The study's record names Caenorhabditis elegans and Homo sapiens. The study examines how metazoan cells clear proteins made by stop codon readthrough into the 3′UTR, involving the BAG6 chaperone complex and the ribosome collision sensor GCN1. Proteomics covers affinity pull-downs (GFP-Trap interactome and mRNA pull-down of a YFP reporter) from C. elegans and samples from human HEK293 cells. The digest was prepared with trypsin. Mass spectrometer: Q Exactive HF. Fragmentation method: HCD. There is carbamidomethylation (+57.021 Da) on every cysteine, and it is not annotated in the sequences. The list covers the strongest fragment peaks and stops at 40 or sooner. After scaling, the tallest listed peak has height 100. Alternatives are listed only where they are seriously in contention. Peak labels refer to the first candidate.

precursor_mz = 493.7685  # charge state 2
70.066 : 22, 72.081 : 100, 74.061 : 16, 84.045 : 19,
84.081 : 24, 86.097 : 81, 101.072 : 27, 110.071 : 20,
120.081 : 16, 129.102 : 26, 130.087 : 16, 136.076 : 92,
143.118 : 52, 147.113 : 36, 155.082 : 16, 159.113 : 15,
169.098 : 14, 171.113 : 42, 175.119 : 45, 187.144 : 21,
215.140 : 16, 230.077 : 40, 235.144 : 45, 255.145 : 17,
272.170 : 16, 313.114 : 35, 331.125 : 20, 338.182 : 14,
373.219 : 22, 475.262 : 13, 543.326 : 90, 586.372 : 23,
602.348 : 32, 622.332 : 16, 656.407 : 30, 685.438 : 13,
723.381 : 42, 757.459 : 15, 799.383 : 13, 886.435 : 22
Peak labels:
175.119 y1 +R
272.170 y2 +P
373.219 y3 +T
543.326 y5 +GI
656.407 y6 +L
757.459 y7 +T
230.077 b2 +DN
331.125 b3 +T
255.145 y2-NH3
235.144 y4-NH3^2
313.114 b3-H2O
70.066 Imm-P
74.061 Imm-T
86.097 Imm-L/I
Candidate: DNTLGITPR, 0.99
Modified residues: none
Theoretical neutral mass: 985.5193 Da
Cleavages seen: 6 of 8
Residues whose order the peaks leave open: D1-N2, G5-I6